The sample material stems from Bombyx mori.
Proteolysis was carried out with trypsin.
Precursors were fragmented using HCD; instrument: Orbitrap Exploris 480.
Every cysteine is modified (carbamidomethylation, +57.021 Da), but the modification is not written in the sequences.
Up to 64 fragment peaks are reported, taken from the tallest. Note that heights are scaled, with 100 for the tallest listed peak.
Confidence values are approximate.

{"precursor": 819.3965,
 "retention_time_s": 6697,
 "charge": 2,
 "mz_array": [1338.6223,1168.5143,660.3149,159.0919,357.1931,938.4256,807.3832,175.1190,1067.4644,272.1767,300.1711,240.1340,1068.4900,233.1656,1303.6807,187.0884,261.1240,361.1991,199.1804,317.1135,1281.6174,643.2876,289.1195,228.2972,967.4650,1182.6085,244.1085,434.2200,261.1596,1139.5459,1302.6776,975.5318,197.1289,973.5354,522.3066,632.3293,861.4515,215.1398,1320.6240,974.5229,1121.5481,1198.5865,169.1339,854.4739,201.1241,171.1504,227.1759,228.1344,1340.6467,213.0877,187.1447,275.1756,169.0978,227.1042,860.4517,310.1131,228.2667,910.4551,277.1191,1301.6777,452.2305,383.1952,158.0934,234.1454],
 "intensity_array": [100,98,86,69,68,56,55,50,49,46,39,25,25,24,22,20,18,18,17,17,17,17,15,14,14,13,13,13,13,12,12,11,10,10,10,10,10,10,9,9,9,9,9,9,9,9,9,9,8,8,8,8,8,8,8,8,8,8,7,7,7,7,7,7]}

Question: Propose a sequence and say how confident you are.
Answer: LWGLTEMFPECVR (prob. 99%)

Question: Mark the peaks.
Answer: y11 = 1338.6223, y9 = 1168.5143, y5 = 660.3149, imm. W = 159.0919, b3 = 357.1931, y7 = 938.4256, y6 = 807.3832, y1 = 175.1190, y8 = 1067.4644, a2 = 272.1767, b2 = 300.1711, y5-NH3 = 643.2876, internal WG = 244.1085, y3 = 434.2200, internal LT-H2O = 197.1289, internal LT = 215.1398, internal LT-CO = 187.1447, internal PE = 227.1042, y1-NH3 = 158.0934

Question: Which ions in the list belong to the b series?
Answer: b2 and b3.